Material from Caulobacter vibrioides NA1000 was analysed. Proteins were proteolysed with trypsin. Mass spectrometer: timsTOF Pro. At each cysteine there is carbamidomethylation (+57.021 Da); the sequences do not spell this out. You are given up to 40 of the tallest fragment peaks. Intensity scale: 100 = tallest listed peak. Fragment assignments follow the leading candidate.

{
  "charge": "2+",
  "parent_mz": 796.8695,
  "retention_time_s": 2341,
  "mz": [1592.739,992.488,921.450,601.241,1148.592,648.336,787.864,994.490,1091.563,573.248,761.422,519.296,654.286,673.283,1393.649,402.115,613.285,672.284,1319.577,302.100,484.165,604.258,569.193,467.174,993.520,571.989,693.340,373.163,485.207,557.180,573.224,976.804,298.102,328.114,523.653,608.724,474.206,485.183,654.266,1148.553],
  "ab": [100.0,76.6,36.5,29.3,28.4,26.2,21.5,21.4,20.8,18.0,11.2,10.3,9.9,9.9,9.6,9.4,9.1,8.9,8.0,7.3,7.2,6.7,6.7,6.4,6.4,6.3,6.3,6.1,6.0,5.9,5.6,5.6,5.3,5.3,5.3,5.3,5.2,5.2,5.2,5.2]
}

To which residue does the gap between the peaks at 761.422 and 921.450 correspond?
That is a gap of 160.028, so it matches cysteine (C) with carbamidomethylation (residue mass 160.031).

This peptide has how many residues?
It has 15 residues.

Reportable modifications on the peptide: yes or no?
No, none.

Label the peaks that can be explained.
- 992.488: y9
- 921.450: y8
- 601.241: b6
- 1148.592: y11
- 648.336: y6
- 787.864: p-H2O²⁺
- 1091.563: y10
- 573.248: a6
- 761.422: y7
- 519.296: y5
- 672.284: b7
- 302.100: int. DEG
- 484.165: b5-H2O
- 298.102: b3-H2O
- 654.266: b7-H2O

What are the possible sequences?
AEDEGVACIEMIAGK [0.99]

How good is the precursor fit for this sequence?
The computed m/z is 796.8684; the error is therefore +1.4 ppm.

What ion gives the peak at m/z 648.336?
m/z 648.336 represents y6, namely the last 6 residues (EMIAGK), charge 1+.